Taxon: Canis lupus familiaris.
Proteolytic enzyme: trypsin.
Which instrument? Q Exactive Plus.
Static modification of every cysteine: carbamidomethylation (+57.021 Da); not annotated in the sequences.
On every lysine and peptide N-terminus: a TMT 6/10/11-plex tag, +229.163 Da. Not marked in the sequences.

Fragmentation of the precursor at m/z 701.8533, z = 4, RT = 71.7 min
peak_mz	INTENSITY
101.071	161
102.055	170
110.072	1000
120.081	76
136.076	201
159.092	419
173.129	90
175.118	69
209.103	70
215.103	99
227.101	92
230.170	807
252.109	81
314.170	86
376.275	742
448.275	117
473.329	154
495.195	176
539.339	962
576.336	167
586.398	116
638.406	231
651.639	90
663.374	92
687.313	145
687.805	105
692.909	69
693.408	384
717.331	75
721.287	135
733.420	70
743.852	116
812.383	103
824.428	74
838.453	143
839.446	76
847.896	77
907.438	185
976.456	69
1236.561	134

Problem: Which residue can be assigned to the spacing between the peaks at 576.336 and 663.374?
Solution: Observed difference: 87.038. Matching residue: serine (S). Residue mass: 87.032.

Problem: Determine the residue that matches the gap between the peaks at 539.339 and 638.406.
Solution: Subtraction gives 99.067, which matches the residue mass of valine (V) (99.068).

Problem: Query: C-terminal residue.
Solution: Lysine, written K.

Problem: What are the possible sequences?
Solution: FAQSEDVDDHIHAQENTVYK - 0.99

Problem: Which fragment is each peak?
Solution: 376.275: y1 +K, 539.339: y2 +Y, 638.406: y3 +V, 448.275: b2 +FA, 576.336: b3 +Q, 663.374: b4 +S, 907.438: b6 +ED, 1236.561: b9 +VDD, 687.313: b10^2+ +H, 743.852: b11^2+ +I, 812.383: b12^2+ +H, 847.896: b13^2+ +A, 976.456: b15^2+ +QE, 209.103: internal-HA, 215.103: internal-DV, 101.071: immonium Q, 102.055: immonium E, 110.072: immonium H, 120.081: immonium F, 136.076: immonium Y, 230.170: cleaved tag

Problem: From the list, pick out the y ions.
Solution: y1, y2 and y3.